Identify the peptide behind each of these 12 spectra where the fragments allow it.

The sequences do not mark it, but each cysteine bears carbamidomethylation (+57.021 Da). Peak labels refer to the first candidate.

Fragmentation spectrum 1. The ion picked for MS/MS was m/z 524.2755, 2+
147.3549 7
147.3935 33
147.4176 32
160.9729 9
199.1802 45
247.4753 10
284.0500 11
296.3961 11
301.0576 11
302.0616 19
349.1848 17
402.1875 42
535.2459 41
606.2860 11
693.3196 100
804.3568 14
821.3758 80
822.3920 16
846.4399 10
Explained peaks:
349.1848,y3
535.2459,y5
606.2860,y6
693.3196,y7
821.3758,y8
804.3568,y8-NH3
402.1875,y8-H2O^2
199.1802,a2
First choice: LLQSAGESSR (prob. 0.99)
Modified residues: none
Molecular formula: C42H74N14O17
Bond coverage: 5 of 9
Residues the ladder does not order: G6-E7, S8-R10

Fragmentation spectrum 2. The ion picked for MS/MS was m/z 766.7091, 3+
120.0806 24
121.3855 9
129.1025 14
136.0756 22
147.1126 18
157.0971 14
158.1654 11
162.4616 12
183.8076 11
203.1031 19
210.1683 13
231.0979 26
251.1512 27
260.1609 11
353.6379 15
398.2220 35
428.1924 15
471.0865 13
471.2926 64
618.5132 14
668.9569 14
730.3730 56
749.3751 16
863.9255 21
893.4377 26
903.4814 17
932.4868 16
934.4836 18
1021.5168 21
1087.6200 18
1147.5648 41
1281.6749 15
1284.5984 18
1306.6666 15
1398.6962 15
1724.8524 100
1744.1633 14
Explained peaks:
147.1126,y1
471.2926,y5
730.3730,y8
893.4377,y9
231.0979,b2
129.1025,y1-H2O
203.1031,a2
120.0806,F immonium
136.0756,Y immonium
First choice: TEIEDIKSDLNFYGSDPGAVK (prob. 0.90)
Modified residues: none
Molecular formula: C101H156N24O37
Bond coverage: 5 of 20
Residues the ladder does not order: T1-E2, I3-F12, G14-D16, P17-V20

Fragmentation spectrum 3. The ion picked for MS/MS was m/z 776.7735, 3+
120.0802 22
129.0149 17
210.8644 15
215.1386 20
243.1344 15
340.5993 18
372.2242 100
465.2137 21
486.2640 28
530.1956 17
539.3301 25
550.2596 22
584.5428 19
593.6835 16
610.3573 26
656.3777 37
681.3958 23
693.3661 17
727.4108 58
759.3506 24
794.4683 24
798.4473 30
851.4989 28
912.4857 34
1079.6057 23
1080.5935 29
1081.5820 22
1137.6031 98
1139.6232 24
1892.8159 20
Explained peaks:
372.2242,y4
486.2640,y5
656.3777,y7
727.4108,y8
798.4473,y9
912.4857,y10
1080.5935,y12
1137.6031,y13
610.3573,b7
681.3958,b8
794.4683,b9
851.4989,b10
First choice: SPLAGLAALGLGGLGPANAAGLNPAGK (prob. 0.90)
Modified residues: none
Molecular formula: C103H174N30O31
Bond coverage: 12 of 26
Residues the ladder does not order: S1-A7, L11-L14, P16-A17, G21-L22, P24-K27

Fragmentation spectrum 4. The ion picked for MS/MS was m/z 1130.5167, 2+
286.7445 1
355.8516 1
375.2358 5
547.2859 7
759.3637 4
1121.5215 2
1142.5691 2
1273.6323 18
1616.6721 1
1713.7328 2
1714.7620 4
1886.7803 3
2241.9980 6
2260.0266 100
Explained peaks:
375.2358,y3
547.2859,y5
759.3637,y7
1273.6323,y11
1142.5691,y10-NH3
1121.5215,precursor-H2O^2
2260.0266,precursor
First choice: (pyro)-QISTESGWDNPFRPDGDLSR (prob. 0.60)

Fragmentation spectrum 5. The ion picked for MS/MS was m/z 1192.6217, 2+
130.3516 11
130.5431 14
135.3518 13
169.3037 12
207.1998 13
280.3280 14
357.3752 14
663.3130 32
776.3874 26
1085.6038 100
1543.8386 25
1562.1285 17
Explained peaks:
663.3130,y6
776.3874,y7
1085.6038,y10
First choice: ELQQTAAVTEEVPIVIGGECIK (prob. 0.60)

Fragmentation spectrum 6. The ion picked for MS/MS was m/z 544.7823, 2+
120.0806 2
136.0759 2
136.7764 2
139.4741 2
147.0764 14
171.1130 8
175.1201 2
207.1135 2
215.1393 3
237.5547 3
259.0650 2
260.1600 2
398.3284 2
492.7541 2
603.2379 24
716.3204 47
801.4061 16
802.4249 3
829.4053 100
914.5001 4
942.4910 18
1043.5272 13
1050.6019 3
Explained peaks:
147.0764,y2
260.1600,y3
603.2379,b5
716.3204,b6
829.4053,b7
942.4910,b8
801.4061,a7
914.5001,a8
171.1130,int(LG)
First choice: TRDDDILLGA (prob. 0.90)
Modified residues: none
Molecular formula: C45H77N13O18
Bond coverage: 4 of 9
Residues the ladder does not order: T1-D5, G9-A10

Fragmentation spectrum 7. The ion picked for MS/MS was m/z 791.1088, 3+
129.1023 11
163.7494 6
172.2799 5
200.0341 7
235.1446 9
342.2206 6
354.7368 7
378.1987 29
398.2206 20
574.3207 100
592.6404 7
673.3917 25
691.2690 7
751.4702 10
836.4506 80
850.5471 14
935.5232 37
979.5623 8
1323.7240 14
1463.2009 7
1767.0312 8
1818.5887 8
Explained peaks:
378.1987,y4
574.3207,y6
673.3917,y7
836.4506,y8
935.5232,y9
751.4702,b7
850.5471,b8
1323.7240,b13
129.1023,y1-H2O
First choice: VKIEPALVEEGSALVYVPVSSGK (prob. 0.90)
Modified residues: none
Molecular formula: C108H179N25O34
Bond coverage: 8 of 22
Residues the ladder does not order: V1-L7, E9-A13, P18-V19, S20-K23

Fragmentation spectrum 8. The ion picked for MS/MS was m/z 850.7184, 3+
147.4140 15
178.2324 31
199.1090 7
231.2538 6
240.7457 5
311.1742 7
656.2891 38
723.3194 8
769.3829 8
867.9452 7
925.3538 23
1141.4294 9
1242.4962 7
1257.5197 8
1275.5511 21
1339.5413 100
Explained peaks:
925.3538,y8
1141.4294,y10
1242.4962,y11
1339.5413,y12
199.1090,int(PT)
311.1742,int(PVN)
656.2891,int(PVNTED)
First choice: ESLPVNTEDIIPTDTSDANM(ox)DEK (prob. 0.60)

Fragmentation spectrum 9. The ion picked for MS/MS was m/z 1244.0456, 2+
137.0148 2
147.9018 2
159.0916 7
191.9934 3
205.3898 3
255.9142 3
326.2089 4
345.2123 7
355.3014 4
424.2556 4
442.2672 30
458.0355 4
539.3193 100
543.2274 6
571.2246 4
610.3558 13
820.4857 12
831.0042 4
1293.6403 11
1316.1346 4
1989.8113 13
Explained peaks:
345.2123,y3
442.2672,y4
539.3193,y5
610.3558,y6
820.4857,y8
1293.6403,y12
424.2556,y4-H2O
571.2246,b5-H2O
159.0916,W immonium
First choice: ETDGWDDFDIDDNEPIAPPPTK (prob. 0.90)
Modified residues: none
Molecular formula: C109H155N25O42
Bond coverage: 6 of 21
Residues the ladder does not order: E1-I10, D11-E14, P15-I16, P20-K22

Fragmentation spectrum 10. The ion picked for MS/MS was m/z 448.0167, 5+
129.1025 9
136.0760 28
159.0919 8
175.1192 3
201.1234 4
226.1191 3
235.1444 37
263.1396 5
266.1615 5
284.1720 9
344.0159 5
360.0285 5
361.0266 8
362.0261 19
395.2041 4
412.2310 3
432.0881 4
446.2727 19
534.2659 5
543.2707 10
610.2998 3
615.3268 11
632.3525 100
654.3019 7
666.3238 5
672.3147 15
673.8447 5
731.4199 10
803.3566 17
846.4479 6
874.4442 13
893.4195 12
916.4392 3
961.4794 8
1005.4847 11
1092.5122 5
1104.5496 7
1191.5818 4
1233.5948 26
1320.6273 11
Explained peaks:
284.1720,y2
412.2310,y3
543.2707,y4
672.3147,y5
803.3566,y6
916.4392,y7
263.1396,b5^2
961.4794,b9
1092.5122,b10
1191.5818,b11
1320.6273,b12
129.1025,y1-H2O
266.1615,y2-H2O
395.2041,y3-NH3
654.3019,y5-H2O
534.2659,int(PADLH)
First choice: SPDKPADLHMVEIMEMQHK (prob. 0.99)
Modified residues: none
Molecular formula: C95H154N26O30S3
Bond coverage: 10 of 18
Residues the ladder does not order: S1-P5, A6-H9, H18-K19

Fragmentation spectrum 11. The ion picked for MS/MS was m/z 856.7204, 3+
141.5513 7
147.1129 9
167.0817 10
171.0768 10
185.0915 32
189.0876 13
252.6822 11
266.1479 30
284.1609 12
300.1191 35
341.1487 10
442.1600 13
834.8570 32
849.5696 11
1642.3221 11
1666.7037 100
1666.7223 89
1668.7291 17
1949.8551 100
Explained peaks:
147.1129,y1
1666.7037,y14
1949.8551,y17
189.0876,b2
171.0768,b2-H2O
300.1191,b3-H2O
167.0817,int(PS-H2O)
185.0915,int(PS)
266.1479,int(PSV-H2O)
284.1609,int(PSV)
442.1600,int(PDND)
First choice: TSETSIPSVPDNDEDLDKDYAEK (prob. 0.60)

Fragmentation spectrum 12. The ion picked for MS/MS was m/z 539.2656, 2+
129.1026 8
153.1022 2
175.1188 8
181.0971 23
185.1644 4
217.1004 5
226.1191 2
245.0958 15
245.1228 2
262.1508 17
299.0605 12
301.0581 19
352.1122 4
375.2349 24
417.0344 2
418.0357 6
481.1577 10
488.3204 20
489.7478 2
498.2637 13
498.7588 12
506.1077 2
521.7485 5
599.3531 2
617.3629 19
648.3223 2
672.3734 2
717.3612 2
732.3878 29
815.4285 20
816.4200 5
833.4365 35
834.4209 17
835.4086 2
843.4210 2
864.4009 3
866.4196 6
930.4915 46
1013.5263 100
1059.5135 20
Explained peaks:
175.1188,y1
262.1508,y2
375.2349,y3
488.3204,y4
617.3629,y5
732.3878,y6
833.4365,y7
930.4915,y8
245.0958,b2
245.1228,y2-NH3
599.3531,y5-H2O
815.4285,y7-H2O
181.0971,b2-CH4SO
217.1004,a2
First choice: M(ox)PTDEIISR (prob. 0.99)
Modified residues: oxidation on M1
Molecular formula: C44H76N12O17S
Bond coverage: 8 of 8
Residues the ladder does not order: none

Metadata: Organisms in this study: Spodoptera frugiperda and Trichoplusia ni. Digestion of the proteins employed trypsin. Multiply charged fragments may be listed at their singly charged m/z, since the data were charge-deconvoluted.